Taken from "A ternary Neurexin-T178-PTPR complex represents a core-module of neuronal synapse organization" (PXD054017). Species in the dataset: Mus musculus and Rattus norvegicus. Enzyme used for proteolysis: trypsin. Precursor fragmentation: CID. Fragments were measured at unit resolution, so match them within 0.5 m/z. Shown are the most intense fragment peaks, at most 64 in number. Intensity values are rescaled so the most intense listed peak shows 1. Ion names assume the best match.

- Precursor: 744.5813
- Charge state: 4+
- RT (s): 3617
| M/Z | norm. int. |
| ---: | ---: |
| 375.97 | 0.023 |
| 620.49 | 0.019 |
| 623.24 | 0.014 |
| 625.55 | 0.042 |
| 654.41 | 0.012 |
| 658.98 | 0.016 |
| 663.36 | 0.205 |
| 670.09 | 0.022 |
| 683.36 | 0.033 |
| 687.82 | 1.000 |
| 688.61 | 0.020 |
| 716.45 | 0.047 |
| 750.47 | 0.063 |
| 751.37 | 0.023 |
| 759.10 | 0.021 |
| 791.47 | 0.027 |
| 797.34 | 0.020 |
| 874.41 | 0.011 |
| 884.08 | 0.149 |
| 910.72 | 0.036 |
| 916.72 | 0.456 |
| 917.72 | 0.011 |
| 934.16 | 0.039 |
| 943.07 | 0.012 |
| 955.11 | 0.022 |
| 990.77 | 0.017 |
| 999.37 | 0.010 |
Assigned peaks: y6 at 750.47; y6 2+ at 375.97; y12 2+ at 670.09; y16 3+ at 625.55; y20 3+ at 791.47; y23 3+ at 916.72; a6 at 663.36; y22 3+ or y23-H3PO4 3+ at 884.08
Match: LDPYDSS[+79.9663]EDDKEYVGFATLPNQVHR
Estimated confidence: about even, 40%
Other possibilities: LDPYDS[+79.9663]SEDDKEYVGFATLPNQVHR, about even, 40%
Same sequence; the site is what is uncertain.